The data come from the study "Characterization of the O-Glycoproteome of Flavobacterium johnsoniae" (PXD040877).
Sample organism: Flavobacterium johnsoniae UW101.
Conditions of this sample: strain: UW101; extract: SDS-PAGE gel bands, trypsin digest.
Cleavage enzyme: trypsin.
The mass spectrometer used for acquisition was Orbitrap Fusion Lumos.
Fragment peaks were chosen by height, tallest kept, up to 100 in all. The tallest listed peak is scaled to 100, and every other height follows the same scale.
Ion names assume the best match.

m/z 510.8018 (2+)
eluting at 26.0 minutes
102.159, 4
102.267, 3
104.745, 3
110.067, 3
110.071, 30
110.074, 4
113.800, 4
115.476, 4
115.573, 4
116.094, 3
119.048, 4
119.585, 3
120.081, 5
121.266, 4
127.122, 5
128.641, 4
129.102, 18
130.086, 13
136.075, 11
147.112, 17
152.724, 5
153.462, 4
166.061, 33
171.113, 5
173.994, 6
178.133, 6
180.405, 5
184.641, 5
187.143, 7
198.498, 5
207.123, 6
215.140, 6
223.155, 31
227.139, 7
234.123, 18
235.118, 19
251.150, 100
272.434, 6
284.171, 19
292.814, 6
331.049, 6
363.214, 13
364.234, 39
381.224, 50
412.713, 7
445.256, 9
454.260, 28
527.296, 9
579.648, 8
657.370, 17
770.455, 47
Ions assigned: 147.112: y(1) +K | 284.171: y(2) +H | 381.224: y(3) +P | 657.370: y(5) +IY | 770.455: y(6) +L | 454.260: y(7)²⁺ +H | 251.150: b(2) +LH | 364.234: b(3) +L | 129.102: y(1)-H2O | 130.086: y(1)-NH3 | 363.214: y(3)-H2O | 223.155: a(2) | 207.123: int PH-CO | 235.118: int PH | 527.296: int HLIY | 110.071: immonium H | 136.075: immonium Y
Best candidate: LHLIYPHK
Est. probability: 0.99
Other contenders: n/a
Chemical formula: C50H77N13O10; Calculated monoisotopic mass: 1019.5916 Da; Mass error: -2.5 ppm; Share of listed intensity explained: 69%; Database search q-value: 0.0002; Protein: Signal transduction histidine kinase, LytS (Fjoh_4133, A5FCD5); Species: Flavobacterium johnsoniae; Measured neutral mass: 1019.589 Da